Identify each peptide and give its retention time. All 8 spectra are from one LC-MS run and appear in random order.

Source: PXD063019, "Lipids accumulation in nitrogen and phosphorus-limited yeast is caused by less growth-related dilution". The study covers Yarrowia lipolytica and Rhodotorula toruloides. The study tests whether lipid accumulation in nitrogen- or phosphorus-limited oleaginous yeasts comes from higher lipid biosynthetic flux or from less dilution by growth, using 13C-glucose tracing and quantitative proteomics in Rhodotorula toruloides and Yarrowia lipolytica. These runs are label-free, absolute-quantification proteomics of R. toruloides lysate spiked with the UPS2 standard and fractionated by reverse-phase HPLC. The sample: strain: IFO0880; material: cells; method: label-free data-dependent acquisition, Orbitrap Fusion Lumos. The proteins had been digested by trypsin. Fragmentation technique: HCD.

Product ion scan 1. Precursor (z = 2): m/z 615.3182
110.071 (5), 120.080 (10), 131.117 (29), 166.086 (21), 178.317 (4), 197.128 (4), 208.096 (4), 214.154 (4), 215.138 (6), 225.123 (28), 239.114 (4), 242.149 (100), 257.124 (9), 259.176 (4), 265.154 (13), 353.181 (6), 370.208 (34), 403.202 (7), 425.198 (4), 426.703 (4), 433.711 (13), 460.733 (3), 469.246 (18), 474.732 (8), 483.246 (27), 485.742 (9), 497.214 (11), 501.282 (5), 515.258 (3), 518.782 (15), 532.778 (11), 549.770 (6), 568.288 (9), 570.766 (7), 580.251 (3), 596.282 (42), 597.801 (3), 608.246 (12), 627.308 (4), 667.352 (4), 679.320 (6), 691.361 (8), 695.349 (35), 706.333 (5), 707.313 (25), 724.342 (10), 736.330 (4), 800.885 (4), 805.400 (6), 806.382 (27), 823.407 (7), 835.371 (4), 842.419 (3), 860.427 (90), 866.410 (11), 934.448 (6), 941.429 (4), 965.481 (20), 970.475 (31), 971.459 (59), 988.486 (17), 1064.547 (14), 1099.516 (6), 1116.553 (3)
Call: LQQPFDHVVF
P(correct): 0.99
Annotated peaks: H immonium (110.071) | F immonium (120.080) | y1 (166.086) | a2 (214.154) | b2-NH3 (225.123) | b2 (242.149) | int(QQ) (257.124) | y2 (265.154) | b3-NH3 (353.181) | b3 (370.208) | b7-NH3^2+ (425.198) | b7^2+ (433.711) | b8-NH3^2+ (474.732) | b8^2+ (483.246) | y8-H2O^2+ (485.742) | int(PFDH) (497.214) | y4 (501.282) | b9^2+ (532.778) | y9-H2O^2+ (549.770) | int(PFDHV) (596.282) | int(PFDHVV) (695.349) | y7-H2O (842.419) | y7 (860.427) | b7 (866.410) | b8 (965.481) | y8-H2O (970.475) | y8-NH3 (971.459) | y8 (988.486) | b9 (1064.547) | y9-NH3 (1099.516) | y9 (1116.553)
RT: 72.0 min

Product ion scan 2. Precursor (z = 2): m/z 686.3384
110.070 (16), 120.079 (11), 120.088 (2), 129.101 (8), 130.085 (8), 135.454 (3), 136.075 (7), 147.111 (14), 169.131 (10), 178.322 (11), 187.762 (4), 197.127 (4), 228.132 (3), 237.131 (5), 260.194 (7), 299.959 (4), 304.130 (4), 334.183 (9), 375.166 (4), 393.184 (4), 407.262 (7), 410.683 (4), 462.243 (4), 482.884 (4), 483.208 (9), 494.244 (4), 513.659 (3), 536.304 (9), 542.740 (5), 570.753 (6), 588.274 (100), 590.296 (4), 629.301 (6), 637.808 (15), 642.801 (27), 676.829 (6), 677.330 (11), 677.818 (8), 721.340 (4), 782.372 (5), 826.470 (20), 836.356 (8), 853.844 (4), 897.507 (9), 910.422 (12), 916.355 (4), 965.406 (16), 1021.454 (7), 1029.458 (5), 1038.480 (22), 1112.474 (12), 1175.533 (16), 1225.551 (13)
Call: PVHQQMDEFLK
P(correct): 0.99
Annotated peaks: H immonium (110.070) | F immonium (120.079) | y1-H2O (129.101) | y1-NH3 (130.085) | y1 (147.111) | a2 (169.131) | b2 (197.127) | int(VH) (237.131) | y2 (260.194) | b3 (334.183) | y3 (407.262) | b4 (462.243) | b8^2+ (483.208) | y4 (536.304) | y9^2+ (588.274) | b5 (590.296) | y10-NH3^2+ (629.301) | y10^2+ (637.808) | prec-H2O^2+ (677.330) | prec-NH3^2+ (677.818) | b6 (721.340) | y6 (782.372) | b7 (836.356) | y7 (910.422) | b8 (965.406) | y8-NH3 (1021.454) | y8 (1038.480) | b9 (1112.474) | y9 (1175.533) | b10 (1225.551)
RT: 53.0 min

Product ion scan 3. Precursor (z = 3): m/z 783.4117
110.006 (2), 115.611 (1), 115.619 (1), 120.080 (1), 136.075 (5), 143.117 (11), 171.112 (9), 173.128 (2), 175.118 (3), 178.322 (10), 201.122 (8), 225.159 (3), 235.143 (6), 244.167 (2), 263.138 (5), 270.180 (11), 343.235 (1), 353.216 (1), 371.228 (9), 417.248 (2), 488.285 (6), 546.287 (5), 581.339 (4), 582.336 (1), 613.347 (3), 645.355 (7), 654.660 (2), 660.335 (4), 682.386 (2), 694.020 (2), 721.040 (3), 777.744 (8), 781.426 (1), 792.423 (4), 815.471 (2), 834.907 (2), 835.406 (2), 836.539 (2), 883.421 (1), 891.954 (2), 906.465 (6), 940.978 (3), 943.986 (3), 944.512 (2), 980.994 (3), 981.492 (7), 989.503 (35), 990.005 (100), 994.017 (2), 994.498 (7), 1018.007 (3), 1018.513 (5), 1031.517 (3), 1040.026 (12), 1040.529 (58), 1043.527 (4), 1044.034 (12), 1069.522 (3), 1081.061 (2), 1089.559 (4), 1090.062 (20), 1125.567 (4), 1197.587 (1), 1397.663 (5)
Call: GLVTPVLRN(deam)AEQYNFVEIER
P(correct): 0.95
Annotated peaks: F immonium (120.080) | Y immonium (136.075) | a2 (143.117) | b2 (171.112) | y1 (175.118) | b3 (270.180) | a4 (343.235) | b4-H2O (353.216) | b4 (371.228) | y3 (417.248) | y4 (546.287) | int(PVLRN(deam)) (581.339) | y5 (645.355) | y6 (792.423) | y13^2+ (834.907) | y13^2+ isotope (835.406) | b8 (836.539) | y7 (906.465) | y15^2+ (940.978) | y16-NH3^2+ (980.994) | y16-NH3^2+ isotope (981.492) | y16^2+ (989.503) | y17-NH3^2+ (1031.517) | y17^2+ (1040.026) | y8 (1069.522) | y18^2+ (1089.559) | y9 (1197.587) | y11 (1397.663)
RT: 76.5 min

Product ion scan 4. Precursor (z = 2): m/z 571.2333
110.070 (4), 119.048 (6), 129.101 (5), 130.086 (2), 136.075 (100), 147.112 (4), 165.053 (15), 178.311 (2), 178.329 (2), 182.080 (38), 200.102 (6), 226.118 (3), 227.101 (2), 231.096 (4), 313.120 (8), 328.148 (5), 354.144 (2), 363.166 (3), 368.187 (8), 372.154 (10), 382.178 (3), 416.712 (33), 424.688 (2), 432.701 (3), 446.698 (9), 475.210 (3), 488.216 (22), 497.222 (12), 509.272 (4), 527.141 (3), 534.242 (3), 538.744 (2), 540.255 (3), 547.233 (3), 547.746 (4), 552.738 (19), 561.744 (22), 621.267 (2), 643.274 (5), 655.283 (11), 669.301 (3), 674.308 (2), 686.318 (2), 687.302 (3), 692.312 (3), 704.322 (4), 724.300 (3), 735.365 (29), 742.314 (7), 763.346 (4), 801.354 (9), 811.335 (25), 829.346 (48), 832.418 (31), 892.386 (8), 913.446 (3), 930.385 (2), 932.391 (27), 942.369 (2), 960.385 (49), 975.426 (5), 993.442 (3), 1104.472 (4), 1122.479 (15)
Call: RYGYDSSMY
P(correct): 0.99
Annotated peaks: Y immonium (136.075) | y1 (182.080) | y2 (313.120) | b5^2+ (328.148) | b4 (540.255) | b5 (655.283) | b6-H2O (724.300) | b6 (742.314) | a7 (801.354) | b7-H2O (811.335) | b7 (829.346) | a8 (932.391) | b8-H2O (942.369) | b8 (960.385)
RT: 37.2 min

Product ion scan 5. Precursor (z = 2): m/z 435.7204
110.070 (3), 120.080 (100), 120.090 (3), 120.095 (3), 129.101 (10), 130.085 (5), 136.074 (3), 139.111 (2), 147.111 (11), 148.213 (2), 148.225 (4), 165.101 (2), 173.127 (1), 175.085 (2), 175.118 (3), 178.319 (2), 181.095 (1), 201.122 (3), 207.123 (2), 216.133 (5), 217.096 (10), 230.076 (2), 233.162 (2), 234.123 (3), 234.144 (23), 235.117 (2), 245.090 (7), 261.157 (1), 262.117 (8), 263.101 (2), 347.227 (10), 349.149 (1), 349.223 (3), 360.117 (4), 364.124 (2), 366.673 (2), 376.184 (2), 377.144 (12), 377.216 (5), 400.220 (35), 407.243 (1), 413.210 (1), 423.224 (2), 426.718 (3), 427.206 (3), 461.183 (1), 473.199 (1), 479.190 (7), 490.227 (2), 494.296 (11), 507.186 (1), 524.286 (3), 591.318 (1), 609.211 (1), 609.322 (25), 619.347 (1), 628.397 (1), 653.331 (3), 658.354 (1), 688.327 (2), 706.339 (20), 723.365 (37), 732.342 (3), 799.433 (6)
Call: FNDFLSK
P(correct): 0.99
Annotated peaks: F immonium (120.080) | y1-H2O (129.101) | y1-NH3 (130.085) | y1 (147.111) | int(LS-CO) (173.127) | int(LS) (201.122) | y2-H2O (216.133) | int(ND) (230.076) | int(FL-CO) (233.162) | a2 (234.123) | y2 (234.144) | b2-NH3 (245.090) | int(FL) (261.157) | b2 (262.117) | int(DF) (263.101) | y3 (347.227) | a3 (349.149) | b3-NH3 (360.117) | int(DFL) (376.184) | b3 (377.144) | prec-H2O^2+ (426.718) | prec-NH3^2+ (427.206) | int(NDFL) (490.227) | y4 (494.296) | b4-NH3 (507.186) | y5 (609.322) | y6-NH3 (706.339) | y6 (723.365)
RT: 46.9 min

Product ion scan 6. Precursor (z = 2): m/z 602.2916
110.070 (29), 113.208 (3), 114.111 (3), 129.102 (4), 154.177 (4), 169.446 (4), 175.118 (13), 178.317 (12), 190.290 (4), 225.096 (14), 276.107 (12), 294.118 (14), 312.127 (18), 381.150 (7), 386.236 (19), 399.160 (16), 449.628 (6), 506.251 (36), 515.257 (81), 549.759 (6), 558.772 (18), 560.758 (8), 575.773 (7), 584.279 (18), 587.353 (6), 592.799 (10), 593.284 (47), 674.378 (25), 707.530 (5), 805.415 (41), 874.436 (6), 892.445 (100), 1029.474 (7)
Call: SSHSMSVEAIR
P(correct): 0.99
Annotated peaks: H immonium (110.070) | y1 (175.118) | int(SH) (225.096) | b3-H2O (294.118) | b3 (312.127) | b4-H2O (381.150) | b4 (399.160) | y9-H2O^2+ (506.251) | y9^2+ (515.257) | y10^2+ (558.772) | y5 (587.353) | prec-H2O^2+ (593.284) | y6 (674.378) | y7 (805.415) | y8-H2O (874.436) | y8 (892.445)
RT: 30.1 min

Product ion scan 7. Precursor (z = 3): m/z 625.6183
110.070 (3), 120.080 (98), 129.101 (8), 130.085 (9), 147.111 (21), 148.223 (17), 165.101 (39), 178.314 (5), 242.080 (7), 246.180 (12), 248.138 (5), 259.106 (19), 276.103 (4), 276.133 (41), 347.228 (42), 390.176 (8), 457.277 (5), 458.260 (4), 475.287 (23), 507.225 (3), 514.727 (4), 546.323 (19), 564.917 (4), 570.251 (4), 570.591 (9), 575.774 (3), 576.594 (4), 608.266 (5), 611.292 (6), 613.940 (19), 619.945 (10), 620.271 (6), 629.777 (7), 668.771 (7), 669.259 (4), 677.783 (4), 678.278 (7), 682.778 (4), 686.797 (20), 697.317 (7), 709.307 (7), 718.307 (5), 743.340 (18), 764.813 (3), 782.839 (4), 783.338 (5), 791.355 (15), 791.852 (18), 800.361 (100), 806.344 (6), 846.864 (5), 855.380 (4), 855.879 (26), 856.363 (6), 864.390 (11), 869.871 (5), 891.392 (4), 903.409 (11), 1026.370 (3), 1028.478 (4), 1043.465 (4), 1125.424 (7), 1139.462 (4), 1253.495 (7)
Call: FQNLNTEHGHC(triox)AQTVK
P(correct): 0.90
Annotated peaks: H immonium (110.070) | F immonium (120.080) | y1-H2O (129.101) | y1-NH3 (130.085) | y1 (147.111) | y2 (246.180) | a2 (248.138) | b2-NH3 (259.106) | b2 (276.133) | y3 (347.228) | b3 (390.176) | y4-H2O (457.277) | y4-NH3 (458.260) | y4 (475.287) | y9^2+ (514.727) | y5 (546.323) | y10-H2O^2+ (570.251) | y15^3+ (576.594) | prec-NH3^3+ (619.945) | y11^2+ (629.777) | y12-NH3^2+ (678.278) | y12^2+ (686.797) | y6 (697.317) | y13^2+ (743.340) | b13^2+ (764.813) | y14-H2O^2+ (791.355) | y14-NH3^2+ (791.852) | y14^2+ (800.361) | y15-H2O^2+ (855.380) | b15-NH3^2+ (856.363) | y15^2+ (864.390) | y8 (891.392)
RT: 24.4 min

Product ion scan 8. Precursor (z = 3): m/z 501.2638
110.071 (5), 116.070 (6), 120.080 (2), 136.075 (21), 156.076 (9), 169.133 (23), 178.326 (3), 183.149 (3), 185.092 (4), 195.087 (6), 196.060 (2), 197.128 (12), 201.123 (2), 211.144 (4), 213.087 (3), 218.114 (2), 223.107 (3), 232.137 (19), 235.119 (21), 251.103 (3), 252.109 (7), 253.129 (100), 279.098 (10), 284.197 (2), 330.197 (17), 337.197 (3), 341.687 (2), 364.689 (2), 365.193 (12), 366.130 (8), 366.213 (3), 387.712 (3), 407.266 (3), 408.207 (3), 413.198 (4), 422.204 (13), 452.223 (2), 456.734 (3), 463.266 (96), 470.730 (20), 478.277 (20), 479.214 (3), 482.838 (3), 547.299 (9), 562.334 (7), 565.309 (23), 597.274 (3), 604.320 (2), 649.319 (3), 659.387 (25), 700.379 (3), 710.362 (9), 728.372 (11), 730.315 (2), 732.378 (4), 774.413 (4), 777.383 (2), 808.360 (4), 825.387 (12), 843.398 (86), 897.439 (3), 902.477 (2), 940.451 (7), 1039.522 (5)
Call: GHGILSYDPVPLPH
P(correct): 0.99
Annotated peaks: H immonium (110.071) | Y immonium (136.075) | y1 (156.076) | int(PV-CO) (169.133) | int(PL-CO) (183.149) | int(DP-CO) (185.092) | b2 (195.087) | int(PV) (197.128) | int(LS) (201.123) | int(PL) (211.144) | int(DP) (213.087) | int(SY-CO) (223.107) | y4^2+ (232.137) | y2-H2O (235.119) | int(SY) (251.103) | b3 (252.109) | y2 (253.129) | int(YD) (279.098) | int(GIL) (284.197) | y6^2+ (330.197) | a4 (337.197) | b7^2+ (364.689) | b4 (365.193) | int(SYD) (366.130) | y3 (366.213) | y7^2+ (387.712) | int(PVPL) (407.266) | b8-H2O^2+ (413.198) | b8^2+ (422.204) | y4 (463.266) | b9^2+ (470.730) | b5 (478.277) | int(LSYD) (479.214) | b6-H2O (547.299) | y5 (562.334) | b6 (565.309) | y6 (659.387) | a7 (700.379) | b7-H2O (710.362) | b7 (728.372) | y7 (774.413) | b8-H2O (825.387) | b8 (843.398) | b9 (940.451) | b10 (1039.522)
RT: 68.6 min